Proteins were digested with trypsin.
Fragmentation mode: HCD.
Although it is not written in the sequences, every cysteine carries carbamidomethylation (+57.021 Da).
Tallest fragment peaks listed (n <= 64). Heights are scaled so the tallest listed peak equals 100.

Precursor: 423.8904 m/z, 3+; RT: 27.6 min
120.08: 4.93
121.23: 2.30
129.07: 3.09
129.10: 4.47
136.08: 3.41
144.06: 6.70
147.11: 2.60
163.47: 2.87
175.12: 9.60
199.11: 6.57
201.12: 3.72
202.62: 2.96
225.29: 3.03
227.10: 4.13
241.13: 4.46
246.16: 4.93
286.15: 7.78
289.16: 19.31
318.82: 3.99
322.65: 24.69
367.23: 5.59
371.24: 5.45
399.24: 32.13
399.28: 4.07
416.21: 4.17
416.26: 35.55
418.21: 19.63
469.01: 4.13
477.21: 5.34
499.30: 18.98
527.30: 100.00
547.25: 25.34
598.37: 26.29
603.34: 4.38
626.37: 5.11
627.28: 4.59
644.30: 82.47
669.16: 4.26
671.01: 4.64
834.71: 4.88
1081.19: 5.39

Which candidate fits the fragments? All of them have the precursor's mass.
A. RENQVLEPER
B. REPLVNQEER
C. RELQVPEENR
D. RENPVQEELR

C, sequence RELQVPEENR.

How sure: very strong
Peak labels: 175.12 (y1+), 199.11 (PE-CO internal), 227.10 (PE internal), 286.15 (b2+), 289.16 (y2+), 322.65 (y5++), 371.24 (a3+), 399.24 (b3+), 418.21 (y3+), 499.30 (a4+), 527.30 (b4+), 547.25 (y4+), 598.37 (a5+), 626.37 (b5+), 627.28 (y5-NH3+), 644.30 (y5+)